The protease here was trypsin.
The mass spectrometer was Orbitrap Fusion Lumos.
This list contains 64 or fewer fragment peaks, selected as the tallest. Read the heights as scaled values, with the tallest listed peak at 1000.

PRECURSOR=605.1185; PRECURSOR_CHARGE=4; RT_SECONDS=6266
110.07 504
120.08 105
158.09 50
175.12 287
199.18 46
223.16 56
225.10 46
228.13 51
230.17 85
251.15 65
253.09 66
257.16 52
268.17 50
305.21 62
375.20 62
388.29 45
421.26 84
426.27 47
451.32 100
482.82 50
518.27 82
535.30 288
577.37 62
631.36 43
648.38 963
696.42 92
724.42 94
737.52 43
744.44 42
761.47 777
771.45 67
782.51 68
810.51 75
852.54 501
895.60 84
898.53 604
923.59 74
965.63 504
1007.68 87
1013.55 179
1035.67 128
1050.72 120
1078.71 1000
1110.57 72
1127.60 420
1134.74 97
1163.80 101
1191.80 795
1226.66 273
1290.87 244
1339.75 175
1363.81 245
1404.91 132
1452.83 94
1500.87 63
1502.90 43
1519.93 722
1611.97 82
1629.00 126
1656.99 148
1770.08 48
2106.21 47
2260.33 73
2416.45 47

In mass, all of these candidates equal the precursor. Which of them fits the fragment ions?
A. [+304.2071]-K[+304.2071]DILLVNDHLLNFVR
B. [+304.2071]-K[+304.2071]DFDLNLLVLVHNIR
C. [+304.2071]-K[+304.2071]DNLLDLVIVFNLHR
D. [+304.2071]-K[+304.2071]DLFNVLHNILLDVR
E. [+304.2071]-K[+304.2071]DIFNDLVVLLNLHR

A

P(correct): 0.99
What each peak is: {"y1+": 175.12, "y3+": 421.26, "y4+": 535.30, "y5+": 648.38, "y6+": 761.47, "y7+": 898.53, "y8+": 1013.55, "y9+": 1127.60, "y10+": 1226.66, "y11+": 1339.75, "y12+": 1452.83, "b1+": 737.52, "b2+": 852.54, "b3+": 965.63, "b4+": 1078.71, "b5+": 1191.80, "b6+": 1290.87, "b7+": 1404.91, "b8+": 1519.93, "b9+": 1656.99, "b10+": 1770.08, "y1-NH3+": 158.09, "y2-NH3+": 257.16, "y4-NH3+": 518.27, "y5-NH3+": 631.36, "y6-NH3+": 744.44, "y9-NH3+": 1110.57, "b8-NH3+": 1502.90, "a4+": 1050.72, "a5+": 1163.80, "a9+": 1629.00, "HL-CO internal": 223.16, "DH-CO internal": 225.10, "LN internal": 228.13, "HL internal": 251.15, "DH internal": 253.09, "LNF internal": 375.20, "imm. H": 110.07, "imm. F": 120.08, "whole tag": 305.21}